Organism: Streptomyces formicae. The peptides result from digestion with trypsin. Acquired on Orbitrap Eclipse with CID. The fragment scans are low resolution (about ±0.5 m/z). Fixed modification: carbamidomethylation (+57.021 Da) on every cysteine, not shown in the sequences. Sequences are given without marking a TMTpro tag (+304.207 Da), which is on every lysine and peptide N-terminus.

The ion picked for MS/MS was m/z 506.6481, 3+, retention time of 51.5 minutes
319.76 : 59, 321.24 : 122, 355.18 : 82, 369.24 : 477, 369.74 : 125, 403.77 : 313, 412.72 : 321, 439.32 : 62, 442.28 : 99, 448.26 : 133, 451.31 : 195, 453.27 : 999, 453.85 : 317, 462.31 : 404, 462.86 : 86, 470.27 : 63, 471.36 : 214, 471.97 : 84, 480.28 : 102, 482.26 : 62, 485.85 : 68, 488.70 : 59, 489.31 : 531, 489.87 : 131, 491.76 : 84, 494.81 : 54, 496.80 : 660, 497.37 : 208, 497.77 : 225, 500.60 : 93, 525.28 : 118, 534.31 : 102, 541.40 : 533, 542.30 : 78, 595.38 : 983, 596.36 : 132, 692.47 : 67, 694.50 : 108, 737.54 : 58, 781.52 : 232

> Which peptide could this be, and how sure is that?
#1 HVPVSVSGK (prob. 99%)

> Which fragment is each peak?
453.27 -> b6-H2O++; 595.38 -> y3; 496.80 -> b7-H2O++; 541.40 -> b2; 489.31 -> y7++; 369.24 -> b4++; 462.31 -> b6++; 412.72 -> b5++; 403.77 -> b5-H2O++; 781.52 -> y5; 451.31 -> y1; 596.36 -> y3 M+1; 525.28 -> b8-H2O++; 694.50 -> y4; 534.31 -> b8++; 480.28 -> y7-H2O++; 442.28 -> b1; 542.30 -> b2 M+1; 319.76 -> b3++; 737.54 -> b4

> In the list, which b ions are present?
b1, b2, b3, b4, b5, b6 and b8.

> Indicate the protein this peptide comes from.
Putative secreted protein (KY5_0310c, A0A291Q1F6), residues 709 to 717.

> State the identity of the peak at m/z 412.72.
The peak at m/z 412.72 is the ion b5++, which here means the first 5 residues (HVPVS), charge 2+.

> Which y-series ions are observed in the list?
y1, y3, y4, y5 and y7.